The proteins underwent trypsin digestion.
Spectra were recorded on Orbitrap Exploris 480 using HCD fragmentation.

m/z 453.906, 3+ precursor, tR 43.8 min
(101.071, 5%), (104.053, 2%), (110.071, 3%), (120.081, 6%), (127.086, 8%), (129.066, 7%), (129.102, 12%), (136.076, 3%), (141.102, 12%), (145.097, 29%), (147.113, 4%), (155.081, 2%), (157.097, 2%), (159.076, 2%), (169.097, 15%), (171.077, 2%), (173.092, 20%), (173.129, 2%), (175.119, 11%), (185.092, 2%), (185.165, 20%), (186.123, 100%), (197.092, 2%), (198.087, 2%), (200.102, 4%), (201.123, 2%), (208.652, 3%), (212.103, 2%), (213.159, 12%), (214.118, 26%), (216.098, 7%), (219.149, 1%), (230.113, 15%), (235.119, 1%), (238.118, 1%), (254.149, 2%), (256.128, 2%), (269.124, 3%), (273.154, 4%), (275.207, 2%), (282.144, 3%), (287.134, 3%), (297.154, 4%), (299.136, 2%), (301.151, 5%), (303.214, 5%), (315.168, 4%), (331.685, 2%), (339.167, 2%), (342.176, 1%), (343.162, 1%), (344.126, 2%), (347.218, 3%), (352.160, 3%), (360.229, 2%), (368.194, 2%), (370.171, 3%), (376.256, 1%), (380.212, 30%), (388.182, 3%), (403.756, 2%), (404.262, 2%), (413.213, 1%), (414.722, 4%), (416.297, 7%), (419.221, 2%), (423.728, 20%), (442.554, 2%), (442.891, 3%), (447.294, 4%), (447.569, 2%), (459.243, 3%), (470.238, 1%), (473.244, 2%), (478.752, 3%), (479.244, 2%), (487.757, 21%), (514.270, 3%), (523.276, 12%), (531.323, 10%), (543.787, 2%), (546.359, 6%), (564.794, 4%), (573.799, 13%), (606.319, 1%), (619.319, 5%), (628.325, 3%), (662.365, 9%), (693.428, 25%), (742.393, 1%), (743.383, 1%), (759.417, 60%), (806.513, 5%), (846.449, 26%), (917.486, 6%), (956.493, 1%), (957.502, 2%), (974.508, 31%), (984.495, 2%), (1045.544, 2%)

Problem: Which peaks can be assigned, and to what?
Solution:
175.119  y1 +R
303.214  y2 +K
416.297  y3 +I
208.652  y3 2+
531.323  y4 +D
662.365  y5 +M
331.685  y5 2+
759.417  y6 +P
380.212  y6 2+
846.449  y7 +S
423.728  y7 2+
917.486  y8 +A
459.243  y8 2+
974.508  y9 +G
487.757  y9 2+
1045.544  y10 +A
523.276  y10 2+
573.799  y11 2+ +T
214.118  b2 +NV
315.168  b3 +T
742.393  y6-NH3
414.722  y7-H2O 2+
956.493  y9-H2O
478.752  y9-H2O 2+
479.244  y9-NH3 2+
564.794  y11-H2O 2+
197.092  b2-NH3
297.154  b3-H2O
368.194  b4-H2O
186.123  a2
101.071  int. AG-CO
129.066  int. AG
145.097  int. TA-CO
155.081  int. TA-H2O
157.097  int. SP-CO
159.076  int. AS
173.092  int. TA
173.129  int. VT-CO
185.092  int. SP
198.087  int. GAS-H2O
200.102  int. AGA
201.123  int. VT
212.103  int. TAG-H2O
216.098  int. GAS
230.113  int. TAG
238.118  int. ASP-H2O
256.128  int. ASP
287.134  int. AGAS
301.151  int. TAGA
344.126  int. PMD
104.053  imm M

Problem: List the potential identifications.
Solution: NVTAGASPMDIKR
Certainty: very high
Likely co-fragmented peptide: VLFVATKK [z=2] - y1 147.113, b2 213.159, y2 275.207, b3 360.229, y3 376.256, y4 447.294, y5 546.359, y6 693.428, y7 806.513